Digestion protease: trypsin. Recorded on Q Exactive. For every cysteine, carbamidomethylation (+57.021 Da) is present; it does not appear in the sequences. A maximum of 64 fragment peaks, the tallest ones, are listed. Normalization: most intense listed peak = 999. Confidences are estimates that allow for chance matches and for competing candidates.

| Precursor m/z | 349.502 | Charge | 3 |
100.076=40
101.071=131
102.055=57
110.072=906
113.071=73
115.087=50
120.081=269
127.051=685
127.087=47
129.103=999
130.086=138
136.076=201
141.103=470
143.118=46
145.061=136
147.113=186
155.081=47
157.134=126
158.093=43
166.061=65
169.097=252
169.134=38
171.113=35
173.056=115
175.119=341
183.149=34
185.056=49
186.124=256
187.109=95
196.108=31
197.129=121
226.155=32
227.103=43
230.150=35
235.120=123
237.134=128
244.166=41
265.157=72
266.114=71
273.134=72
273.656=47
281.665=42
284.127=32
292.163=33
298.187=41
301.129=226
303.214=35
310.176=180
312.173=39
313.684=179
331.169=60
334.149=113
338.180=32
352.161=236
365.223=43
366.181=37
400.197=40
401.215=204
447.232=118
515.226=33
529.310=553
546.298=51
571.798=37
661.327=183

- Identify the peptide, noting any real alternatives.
  GDNVDVHYK (confidence 99%)

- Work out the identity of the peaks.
  110.07,imm H
129.10,y1-H2O+
130.09,y1-NH3+
136.08,imm Y
145.06,a2+
147.11,y1+
173.06,b2+
273.66,y4++
292.16,y2-H2O+
310.18,y2+
331.17,y5++
352.16,internal DVH
400.20,internal VHY
447.23,y3+
515.23,internal DVHY
546.30,y4+
661.33,y5+

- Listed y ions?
  y1, y2, y3, y4 and y5.

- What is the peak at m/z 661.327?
  The annotation at m/z 661.327 is y5+, which stands for the last 5 residues (DVHYK), charge 1+.